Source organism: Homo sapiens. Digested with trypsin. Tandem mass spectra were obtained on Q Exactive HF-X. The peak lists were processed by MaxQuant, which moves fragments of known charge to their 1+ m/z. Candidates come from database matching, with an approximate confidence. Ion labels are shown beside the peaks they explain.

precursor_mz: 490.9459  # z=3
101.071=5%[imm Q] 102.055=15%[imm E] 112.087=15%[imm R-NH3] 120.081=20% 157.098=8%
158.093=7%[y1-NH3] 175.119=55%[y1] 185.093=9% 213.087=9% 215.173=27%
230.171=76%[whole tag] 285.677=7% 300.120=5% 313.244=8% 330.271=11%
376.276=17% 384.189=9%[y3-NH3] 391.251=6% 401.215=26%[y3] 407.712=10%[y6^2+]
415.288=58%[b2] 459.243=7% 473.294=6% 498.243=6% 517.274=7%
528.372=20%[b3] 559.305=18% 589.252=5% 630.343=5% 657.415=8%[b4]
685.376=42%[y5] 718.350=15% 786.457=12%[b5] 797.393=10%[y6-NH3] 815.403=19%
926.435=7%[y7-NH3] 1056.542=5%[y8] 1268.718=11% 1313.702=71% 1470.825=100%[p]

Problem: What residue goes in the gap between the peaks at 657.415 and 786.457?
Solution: The difference is 129.042, which corresponds to glutamate (E), residue mass 129.043.

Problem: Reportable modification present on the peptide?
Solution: Yes. Reportable: a TMT 6/10/11-plex tag on K2.

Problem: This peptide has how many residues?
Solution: 10 amino acid residues.

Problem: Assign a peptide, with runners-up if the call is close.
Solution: GK(tmt)LEEQRPER
P(correct): 99%

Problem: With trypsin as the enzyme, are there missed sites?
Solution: Number missed: 1, directly after K2.

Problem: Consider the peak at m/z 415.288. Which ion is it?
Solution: That's b2 at m/z 415.288, in other words the first 2 residues (GK), charge 1+.

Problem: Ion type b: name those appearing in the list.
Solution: b2, b3, b4 and b5.